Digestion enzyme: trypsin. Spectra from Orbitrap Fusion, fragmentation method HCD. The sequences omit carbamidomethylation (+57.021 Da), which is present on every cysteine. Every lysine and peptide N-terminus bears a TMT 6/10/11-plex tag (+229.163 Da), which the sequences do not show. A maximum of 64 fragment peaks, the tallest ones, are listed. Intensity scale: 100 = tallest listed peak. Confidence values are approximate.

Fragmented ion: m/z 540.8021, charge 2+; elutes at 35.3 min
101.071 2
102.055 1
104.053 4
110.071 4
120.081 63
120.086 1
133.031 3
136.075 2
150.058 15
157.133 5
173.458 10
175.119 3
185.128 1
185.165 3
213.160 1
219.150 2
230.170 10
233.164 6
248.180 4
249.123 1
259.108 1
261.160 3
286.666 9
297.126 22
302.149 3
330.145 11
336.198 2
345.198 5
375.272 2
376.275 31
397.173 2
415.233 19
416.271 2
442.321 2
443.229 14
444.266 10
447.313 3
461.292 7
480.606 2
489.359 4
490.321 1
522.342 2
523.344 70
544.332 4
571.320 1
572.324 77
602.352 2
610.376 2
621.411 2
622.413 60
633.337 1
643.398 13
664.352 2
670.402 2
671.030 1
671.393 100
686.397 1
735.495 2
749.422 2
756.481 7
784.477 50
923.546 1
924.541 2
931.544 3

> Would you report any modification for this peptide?
No, nothing to report.

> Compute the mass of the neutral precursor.
A neutral mass of 1079.590 Da follows from (m/z − 1.00728) × 2.

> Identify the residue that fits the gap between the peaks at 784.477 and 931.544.
Peak-to-peak difference 147.067; matches phenylalanine (F), residue mass 147.068.

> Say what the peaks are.
- y1, 150.058
- y2, 297.126
- b1, 345.198
- b2, 444.266
- b3, 572.324
- b4, 671.393
- b5, 784.477
- b6, 931.544
- a2, 416.271
- a3, 544.332
- a4, 643.398
- a5, 756.481
- VL-CO internal, 185.165
- VL internal, 213.160
- LF-CO internal, 233.164
- LF internal, 261.160
- immonium Q, 101.071
- immonium M, 104.053
- immonium F, 120.081
- cleaved tag, 230.170

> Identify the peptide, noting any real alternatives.
1. DVQVLFM	very strong, 98%

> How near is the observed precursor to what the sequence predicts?
m/z (calc) = 540.8017; error = +0.8 ppm.

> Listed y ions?
y1 and y2.

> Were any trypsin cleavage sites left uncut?
Count: 0.